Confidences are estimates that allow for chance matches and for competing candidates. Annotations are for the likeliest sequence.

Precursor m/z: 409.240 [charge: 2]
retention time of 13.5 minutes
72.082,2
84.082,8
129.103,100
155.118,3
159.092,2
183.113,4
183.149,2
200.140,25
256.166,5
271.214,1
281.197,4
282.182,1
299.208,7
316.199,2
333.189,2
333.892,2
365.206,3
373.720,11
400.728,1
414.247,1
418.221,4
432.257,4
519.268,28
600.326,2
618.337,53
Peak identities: y3+ +GRW 418.221, y4+ +T 519.268, y5+ +V 618.337, y6++ +K 373.720, b2+ +AK 200.140, b3+ +V 299.208, y5-H2O+ 600.326, y6-NH3++ 365.206, b2-NH3+ 183.113, b3-H2O+ 281.197, b3-NH3+ 282.182, a3+ 271.214, precursor-NH3++ 400.728, int VTGR 414.247, immonium V 72.082, immonium K-NH3 84.082, immonium W 159.092
Candidates, best first:
* AKVTGRW (0.99)
Elemental formula: C37H60N12O9
Share of listed intensity explained: 57%
Cleavages seen: 4 of 6
Precursor neutral mass: 816.465 Da

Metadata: Purified cardiac troponin T (cTnT) was spiked into human serum and incubated at 37 °C to study its proteolytic degradation. cTnT and its fragments were immunoprecipitated, separated by SDS-PAGE, and gel bands were analysed with a targeted selected ion monitoring assay. The runs also include assay validation: collision energy optimisation on a synthetic peptide standard and repeated injections and repeated processing to estimate precision. Sample conditions: method: t-SIM with MS/MS, normalised collision energy 25, Q Exactive. Which fragmentation method? HCD. Sample: chemically synthesised peptides.